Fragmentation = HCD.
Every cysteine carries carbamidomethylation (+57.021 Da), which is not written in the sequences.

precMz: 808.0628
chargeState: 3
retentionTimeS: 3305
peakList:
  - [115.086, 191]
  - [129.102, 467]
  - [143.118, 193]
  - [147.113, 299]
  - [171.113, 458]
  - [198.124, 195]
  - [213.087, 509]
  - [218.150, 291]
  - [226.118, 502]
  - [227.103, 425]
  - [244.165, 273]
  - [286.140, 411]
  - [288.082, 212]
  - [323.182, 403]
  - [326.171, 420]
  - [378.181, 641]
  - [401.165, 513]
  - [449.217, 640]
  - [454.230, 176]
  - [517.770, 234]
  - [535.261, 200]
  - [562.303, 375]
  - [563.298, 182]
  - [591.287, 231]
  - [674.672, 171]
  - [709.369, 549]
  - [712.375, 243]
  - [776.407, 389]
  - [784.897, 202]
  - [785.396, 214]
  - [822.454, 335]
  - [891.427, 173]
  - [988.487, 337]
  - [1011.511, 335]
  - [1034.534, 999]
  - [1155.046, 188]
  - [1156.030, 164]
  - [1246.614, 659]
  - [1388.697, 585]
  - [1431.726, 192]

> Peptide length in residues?
The peptide is 22 residues long.

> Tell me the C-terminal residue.
Lysine, written K.

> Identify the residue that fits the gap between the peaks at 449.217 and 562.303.
The difference is 113.086, which corresponds to leucine or isoleucine (L/I), residue mass 113.084.

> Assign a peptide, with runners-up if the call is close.
LGDDPEVQHGKPDPDIFLACAK 0.99

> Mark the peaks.
y1 at 147.113, y2 at 218.150, y3 at 378.181, y4 at 449.217, y5 at 562.303, y6 at 709.369, y7 at 822.454, y9 at 1034.534, y9++ at 517.770, y11 at 1246.614, y13 at 1431.726, y14++ at 784.897, y18++ at 1011.511, y21++ at 1155.046, b2 at 171.113, b3 at 286.140, b4 at 401.165, y1-H2O at 129.102, a2 at 143.118, internal DP at 213.087, internal PE at 227.103, internal GDD at 288.082, internal HGK at 323.182, internal PEV at 326.171, internal PEVQ at 454.230, internal PEVQH at 591.287, y14++ iso1 at 785.396

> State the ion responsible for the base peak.
m/z 1034.534 is due to y9, that is, the last 9 residues (PDIFLACAK), charge 1+.